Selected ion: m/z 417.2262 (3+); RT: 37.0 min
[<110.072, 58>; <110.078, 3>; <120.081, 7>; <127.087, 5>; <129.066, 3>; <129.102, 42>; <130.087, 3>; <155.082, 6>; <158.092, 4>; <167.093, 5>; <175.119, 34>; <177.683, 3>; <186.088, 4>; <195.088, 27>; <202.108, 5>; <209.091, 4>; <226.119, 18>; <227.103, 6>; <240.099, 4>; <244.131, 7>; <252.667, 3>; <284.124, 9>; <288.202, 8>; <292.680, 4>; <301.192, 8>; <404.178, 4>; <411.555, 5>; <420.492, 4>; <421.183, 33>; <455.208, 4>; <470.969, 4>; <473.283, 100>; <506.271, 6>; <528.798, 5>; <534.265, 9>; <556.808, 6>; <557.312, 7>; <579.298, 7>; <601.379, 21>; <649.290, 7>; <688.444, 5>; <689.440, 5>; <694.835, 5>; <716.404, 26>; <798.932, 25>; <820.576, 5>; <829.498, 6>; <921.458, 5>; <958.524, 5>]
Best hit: HGPELDKGQLR (high, 99%)
Calculated monoisotopic mass: 1248.6575 Da
Precursor error: -0.6 ppm
Intensity explained: 71%
Cleavages seen: 9 of 10
Taxon: Homo sapiens
Order taken from the database: G8-Q9
Marked peaks: immonium H at 110.072 | int. GP-CO at 127.087 | int. GP at 155.082 | y1-NH3 at 158.092 | a2 at 167.093 | y1 at 175.119 | int. GQ at 186.088 | b2 at 195.088 | int. PE-H2O at 209.091 | int. PE at 227.103 | int. DK at 244.131 | int. GPE at 284.124 | y2 at 288.202 | y5-NH3^2 at 292.680 | y5^2 at 301.192 | precursor-NH3^3 at 411.555 | b4 at 421.183 | y4 at 473.283 | a5 at 506.271 | b5 at 534.265 | y10^2 at 556.808 | y10^2+i at 557.312 | y5 at 601.379 | b6 at 649.290 | y6 at 716.404 | y7 at 829.498 | y8 at 958.524

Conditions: Source organism: Homo sapiens. Precursors were fragmented using HCD.